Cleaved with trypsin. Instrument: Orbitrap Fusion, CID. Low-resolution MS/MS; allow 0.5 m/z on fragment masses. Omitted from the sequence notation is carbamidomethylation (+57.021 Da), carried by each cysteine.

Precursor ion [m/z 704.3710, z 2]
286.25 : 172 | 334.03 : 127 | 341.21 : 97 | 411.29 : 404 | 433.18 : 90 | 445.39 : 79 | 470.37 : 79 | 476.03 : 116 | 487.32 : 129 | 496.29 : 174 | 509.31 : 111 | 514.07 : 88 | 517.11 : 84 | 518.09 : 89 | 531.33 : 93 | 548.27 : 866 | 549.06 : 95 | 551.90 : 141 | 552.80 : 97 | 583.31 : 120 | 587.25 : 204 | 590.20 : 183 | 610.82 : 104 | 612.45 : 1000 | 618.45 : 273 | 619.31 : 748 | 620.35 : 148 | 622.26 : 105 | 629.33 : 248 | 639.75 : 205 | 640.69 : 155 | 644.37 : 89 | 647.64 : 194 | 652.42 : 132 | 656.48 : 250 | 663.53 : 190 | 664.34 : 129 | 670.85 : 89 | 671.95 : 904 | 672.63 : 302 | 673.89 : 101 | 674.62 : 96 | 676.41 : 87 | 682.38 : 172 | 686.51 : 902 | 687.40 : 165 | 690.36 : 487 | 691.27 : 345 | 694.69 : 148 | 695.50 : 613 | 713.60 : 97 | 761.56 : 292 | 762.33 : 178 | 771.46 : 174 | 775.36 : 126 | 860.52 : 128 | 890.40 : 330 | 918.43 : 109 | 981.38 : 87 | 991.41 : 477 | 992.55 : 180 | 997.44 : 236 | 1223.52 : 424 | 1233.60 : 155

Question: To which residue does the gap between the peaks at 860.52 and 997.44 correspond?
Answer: The residue matching the gap of 136.92 is histidine (H), residue mass 137.06.

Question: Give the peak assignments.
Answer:
- 411.29: y3
- 548.27: y4
- 619.31: y5
- 690.36: y6
- 890.40: y8
- 991.41: y9
- 496.29: y9 2+
- 1223.52: y11
- 612.45: y11 2+
- 286.25: b3
- 518.09: b5
- 860.52: b9
- 997.44: b10
- 1233.60: b12
- 629.33: b6-H2O
- 695.50: precursor-H2O 2+
- 620.35: y5 isotope
- 992.55: y9 isotope

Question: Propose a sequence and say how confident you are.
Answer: AITMTEAAAHHVR, 0.99